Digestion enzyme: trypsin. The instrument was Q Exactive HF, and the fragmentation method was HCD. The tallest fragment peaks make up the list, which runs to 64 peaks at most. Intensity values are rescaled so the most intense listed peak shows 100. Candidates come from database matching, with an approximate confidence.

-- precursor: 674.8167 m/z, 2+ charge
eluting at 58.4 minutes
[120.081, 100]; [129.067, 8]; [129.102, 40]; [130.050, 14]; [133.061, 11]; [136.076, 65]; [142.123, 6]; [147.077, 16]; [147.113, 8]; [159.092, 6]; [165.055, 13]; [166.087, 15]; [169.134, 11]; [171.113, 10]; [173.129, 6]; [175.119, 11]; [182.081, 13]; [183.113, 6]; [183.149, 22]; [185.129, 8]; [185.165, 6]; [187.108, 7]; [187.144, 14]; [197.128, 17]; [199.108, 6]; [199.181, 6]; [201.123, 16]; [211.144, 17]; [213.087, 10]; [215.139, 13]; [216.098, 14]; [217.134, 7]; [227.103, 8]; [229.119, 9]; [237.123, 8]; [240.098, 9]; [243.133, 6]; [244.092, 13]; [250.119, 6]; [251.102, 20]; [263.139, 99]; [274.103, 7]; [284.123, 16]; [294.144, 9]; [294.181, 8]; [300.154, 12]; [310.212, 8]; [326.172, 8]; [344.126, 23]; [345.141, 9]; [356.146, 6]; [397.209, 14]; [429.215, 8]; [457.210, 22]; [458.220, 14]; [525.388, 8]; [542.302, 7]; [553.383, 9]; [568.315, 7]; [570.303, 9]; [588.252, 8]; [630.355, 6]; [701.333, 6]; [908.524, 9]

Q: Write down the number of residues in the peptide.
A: Its length is 11 residues.

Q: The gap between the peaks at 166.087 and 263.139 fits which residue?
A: The gap comes to 97.052. The residue that fits is proline (P), residue mass 97.053.

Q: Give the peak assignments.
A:
166.087,y1 +F
263.139,y2 +P
211.144,b2 +IP
457.210,b4 +MD
570.303,b5 +I
701.333,b6 +M
183.149,a2
429.215,a4
542.302,a5
344.126,PMD internal
588.252,PMDIM internal
120.081,F immonium

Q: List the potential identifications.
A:
1. IPMDIMEQQPF, 0.99